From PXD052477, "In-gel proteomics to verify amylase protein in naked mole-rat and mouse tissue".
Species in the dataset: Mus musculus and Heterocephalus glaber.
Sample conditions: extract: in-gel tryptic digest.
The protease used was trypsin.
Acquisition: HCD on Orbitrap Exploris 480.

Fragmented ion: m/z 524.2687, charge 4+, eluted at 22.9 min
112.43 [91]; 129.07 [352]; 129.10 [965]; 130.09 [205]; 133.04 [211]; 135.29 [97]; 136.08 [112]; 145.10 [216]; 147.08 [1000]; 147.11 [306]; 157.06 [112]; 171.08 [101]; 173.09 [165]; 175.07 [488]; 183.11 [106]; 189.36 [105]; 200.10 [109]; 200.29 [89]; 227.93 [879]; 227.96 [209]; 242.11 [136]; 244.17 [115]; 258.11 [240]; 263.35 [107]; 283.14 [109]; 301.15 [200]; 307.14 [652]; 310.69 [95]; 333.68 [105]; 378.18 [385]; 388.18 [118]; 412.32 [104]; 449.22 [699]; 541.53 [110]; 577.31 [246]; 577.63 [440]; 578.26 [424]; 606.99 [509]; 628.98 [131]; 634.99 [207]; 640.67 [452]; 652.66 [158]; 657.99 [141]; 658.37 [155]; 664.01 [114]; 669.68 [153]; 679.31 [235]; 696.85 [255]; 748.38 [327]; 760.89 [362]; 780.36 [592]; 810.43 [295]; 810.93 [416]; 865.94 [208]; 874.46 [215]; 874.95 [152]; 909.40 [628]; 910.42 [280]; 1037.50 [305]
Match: SSTAQVKNQLKETTEAAC[+57.0215]K - 0.99
Modifications: carbamidomethylation on C18
Molecular formula: C85H148N26O33S
Monoisotopic mass: 2093.0423 Da
Precursor mass error: +1.6 ppm
Intensity explained: 68%
Taxon: Heterocephalus glaber
Neutral mass: 2093.046 Da
Identified fragments: 129.10 -> y1-H2O, 130.09 -> y1-NH3, 133.04 -> imm. C(cam), 145.10 -> internal-TA-CO, 147.08 -> a2, 147.11 -> y1, 157.06 -> b2-H2O, 173.09 -> internal-TA, 175.07 -> b2, 200.10 -> internal-AQ, 258.11 -> b3-H2O, 283.14 -> internal-TAQ-H2O, 301.15 -> internal-TAQ, 307.14 -> y2, 378.18 -> y3, 388.18 -> internal-STAQ, 449.22 -> y4, 578.26 -> y5, 606.99 -> y16+++, 640.67 -> y17+++, 669.68 -> y18+++, 679.31 -> y6, 696.85 -> y12++, 760.89 -> y13++, 780.36 -> y7, 810.43 -> y14++, 810.93 -> y14++ 13C, 865.94 -> y15-NH3++, 874.46 -> y15++, 909.40 -> y8, 1037.50 -> y9